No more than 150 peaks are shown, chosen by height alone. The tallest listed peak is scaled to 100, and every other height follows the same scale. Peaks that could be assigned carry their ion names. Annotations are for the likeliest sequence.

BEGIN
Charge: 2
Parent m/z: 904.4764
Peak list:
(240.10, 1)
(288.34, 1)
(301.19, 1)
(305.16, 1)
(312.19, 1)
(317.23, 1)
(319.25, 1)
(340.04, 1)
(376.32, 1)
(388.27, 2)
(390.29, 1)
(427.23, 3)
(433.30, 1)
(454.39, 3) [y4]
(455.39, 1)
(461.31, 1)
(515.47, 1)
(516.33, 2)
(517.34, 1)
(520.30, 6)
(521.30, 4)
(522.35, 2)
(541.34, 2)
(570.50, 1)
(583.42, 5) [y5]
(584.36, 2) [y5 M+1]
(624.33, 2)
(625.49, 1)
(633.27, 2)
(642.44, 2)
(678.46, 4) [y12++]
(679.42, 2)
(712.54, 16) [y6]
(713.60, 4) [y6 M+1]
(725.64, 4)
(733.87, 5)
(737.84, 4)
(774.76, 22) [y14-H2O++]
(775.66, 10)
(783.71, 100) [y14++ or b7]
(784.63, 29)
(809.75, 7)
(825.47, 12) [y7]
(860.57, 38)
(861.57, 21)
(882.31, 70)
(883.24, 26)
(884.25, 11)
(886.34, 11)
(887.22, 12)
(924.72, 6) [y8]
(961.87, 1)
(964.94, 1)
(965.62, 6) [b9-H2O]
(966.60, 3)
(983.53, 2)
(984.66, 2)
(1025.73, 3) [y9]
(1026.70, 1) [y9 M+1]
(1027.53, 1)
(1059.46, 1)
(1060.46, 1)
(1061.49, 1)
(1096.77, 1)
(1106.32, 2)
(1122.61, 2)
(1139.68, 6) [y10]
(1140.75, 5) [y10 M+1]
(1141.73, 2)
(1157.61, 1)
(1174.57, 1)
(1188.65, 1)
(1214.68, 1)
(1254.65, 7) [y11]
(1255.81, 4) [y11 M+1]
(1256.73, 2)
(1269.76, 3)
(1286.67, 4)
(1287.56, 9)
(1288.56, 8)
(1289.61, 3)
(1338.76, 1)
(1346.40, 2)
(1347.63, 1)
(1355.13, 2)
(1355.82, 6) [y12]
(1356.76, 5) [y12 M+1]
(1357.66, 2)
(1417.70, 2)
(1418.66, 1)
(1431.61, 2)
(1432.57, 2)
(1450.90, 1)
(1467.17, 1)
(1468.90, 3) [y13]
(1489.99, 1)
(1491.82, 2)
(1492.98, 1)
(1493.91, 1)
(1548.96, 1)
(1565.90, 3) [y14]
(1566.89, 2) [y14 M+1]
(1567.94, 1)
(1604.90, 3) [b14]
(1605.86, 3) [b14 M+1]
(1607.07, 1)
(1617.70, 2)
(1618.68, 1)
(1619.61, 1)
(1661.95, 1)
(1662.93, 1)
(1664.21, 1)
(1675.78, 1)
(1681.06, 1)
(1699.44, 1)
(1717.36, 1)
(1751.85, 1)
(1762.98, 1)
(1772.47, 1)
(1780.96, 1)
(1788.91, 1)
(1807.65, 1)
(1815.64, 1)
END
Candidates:
- [Formyl]-TIPLTDNTVIEEHLGK, probability 85%
- none of these, probability 15%
Elemental formula: C79H130N20O28
Calculated monoisotopic mass: 1806.9363 Da
Matched intensity: 38%
Bonds covered: 12 of 15
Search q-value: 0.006
From protein: Ribosomal protein uL30-like (RPL7L1, Q6DKI1)
Location: 173-188
Taxon: Homo sapiens

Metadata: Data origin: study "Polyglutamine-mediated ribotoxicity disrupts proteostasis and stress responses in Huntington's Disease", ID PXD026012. The study's record names Homo sapiens and Mus musculus. The study asks how polyglutamine-expanded huntingtin disrupts translation, leading to ribosome pausing, collisions and eIF5A depletion in Huntington's disease models. Proteomics was done on isolated polysomes, including RNase-digested polysomes, and on detergent-resistant aggregate fractions from HD mouse brain and cultured cells. Polysome or detergent-resistant aggregate proteins precipitated with methanol-chloroform, reduced, alkylated and trypsin digested in urea. Peptides were separated by nanoLC on a C18 EASY-Spray column and analysed by data-dependent MS/MS on a Q Exactive Plus or Orbitrap Elite. Recorded for this sample: method: CID, ion trap MS/MS peak list (MaxQuant). Enzyme used for proteolysis: trypsin. MS2 resolution: low (0.5 m/z tolerance).